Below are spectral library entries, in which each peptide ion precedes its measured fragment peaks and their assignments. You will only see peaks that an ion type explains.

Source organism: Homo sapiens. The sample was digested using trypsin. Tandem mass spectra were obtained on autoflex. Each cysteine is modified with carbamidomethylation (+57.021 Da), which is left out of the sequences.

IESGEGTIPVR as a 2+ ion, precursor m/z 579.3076
330.160(9.2) b3+
354.207(5.9) y3-NH3+
484.332(6.3) y4+
570.309(13.0) parent-H2O++
570.799(6.7) parent-NH3++
642.386(64.0) y6+
674.295(7.3) b7+
753.430(7.0) y7-H2O+
769.358(6.1) b8-H2O+
771.429(29.9) y7+
787.375(8.3) b8+
828.455(33.5) y8+
915.485(100.0) y9+
965.472(5.9) b10-H2O+
1026.512(9.9) y10-H2O+
1044.527(14.2) y10+
Match probability: 99%

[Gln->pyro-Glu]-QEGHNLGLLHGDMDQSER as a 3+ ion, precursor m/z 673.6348
398.237(11.2) internal NLGL
435.161(15.0) b4+
531.192(11.5) b5-H2O+
532.767(13.0) b10-H2O++
537.711(48.2) y9++
541.771(64.5) b10++
549.200(31.7) b5+
570.279(16.6) b11++
593.607(25.4) y16+++
594.257(22.7) y10++
619.287(10.2) b12-NH3++
662.286(9.9) b6+
667.642(14.1) parent-H2O+++
667.964(36.9) parent-NH3+++
670.306(13.5) y12-H2O++
679.312(16.0) y12++
693.310(22.2) b13++
719.304(53.1) b7+
750.833(12.1) b14++
792.881(21.0) y14++
815.370(10.9) b8-NH3+
832.396(10.3) b8+
880.347(47.6) y7+
937.369(100.0) y8+
945.480(15.7) b9+
1074.415(24.4) y9+
Match probability: 99%